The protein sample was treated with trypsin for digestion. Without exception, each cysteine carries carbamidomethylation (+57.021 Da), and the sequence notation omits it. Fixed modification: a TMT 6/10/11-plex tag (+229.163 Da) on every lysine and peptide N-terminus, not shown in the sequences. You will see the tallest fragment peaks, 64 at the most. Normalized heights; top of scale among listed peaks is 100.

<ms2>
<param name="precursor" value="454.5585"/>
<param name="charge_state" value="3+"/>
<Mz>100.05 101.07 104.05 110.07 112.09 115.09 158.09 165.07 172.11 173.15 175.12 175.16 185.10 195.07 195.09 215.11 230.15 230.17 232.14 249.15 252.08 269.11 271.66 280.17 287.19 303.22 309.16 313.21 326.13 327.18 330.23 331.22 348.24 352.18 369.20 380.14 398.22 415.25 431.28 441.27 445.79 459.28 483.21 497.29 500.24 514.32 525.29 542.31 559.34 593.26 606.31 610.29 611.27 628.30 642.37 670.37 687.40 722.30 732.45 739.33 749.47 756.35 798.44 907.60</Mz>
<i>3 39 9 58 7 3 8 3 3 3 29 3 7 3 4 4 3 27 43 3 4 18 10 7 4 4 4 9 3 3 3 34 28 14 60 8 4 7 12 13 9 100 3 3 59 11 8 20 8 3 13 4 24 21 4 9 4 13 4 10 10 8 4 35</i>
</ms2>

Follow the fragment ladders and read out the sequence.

The precursor ion at m/z 454.5585 carries charge 3+, so its neutral mass is 1360.654 Da.

Here is the y series, read from the C-terminus and starting from water plus a proton (19.018):
y1 175.12: +156.10 = R
y2 232.14: +57.02 = G
y3 369.20: +137.06 = H
y4 500.24: +131.04 = M
y5 628.30: +128.06 = Q
y6 756.35: +128.05 = Q
Interval from the last y ion to the full peptide (MH+): 605.31 = an open gap

b series, read from the N-terminus, starting from a proton (1.007):
b1 331.22: +330.21 = T with the terminal +229.16
b2 459.28: +128.06 = Q
b3 606.31: +147.03 = M(+15.99)

For the matched peptide, TQM(ox)QQMHGR, the calculated mass is 1360.654 Da.

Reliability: secure
Explained peaks: 175.12: y1, 232.14: y2, 369.20: y3, 185.10: y3^2, 500.24: y4, 628.30: y5, 756.35: y6, 331.22: b1, 459.28: b2, 606.31: b3, 158.09: y1-NH3, 215.11: y2-NH3, 352.18: y3-NH3, 483.21: y4-NH3, 611.27: y5-NH3, 739.33: y6-NH3, 441.27: b2-H2O, 542.31: b3-CH4SO, 670.37: b4-CH4SO, 303.22: a1, 431.28: a2, 195.09: int(HG), 269.11: int(MH), 326.13: int(MHG), 101.07: imm. Q, 104.05: imm. M, 110.07: imm. H, 112.09: imm. R-NH3, 230.17: tag ion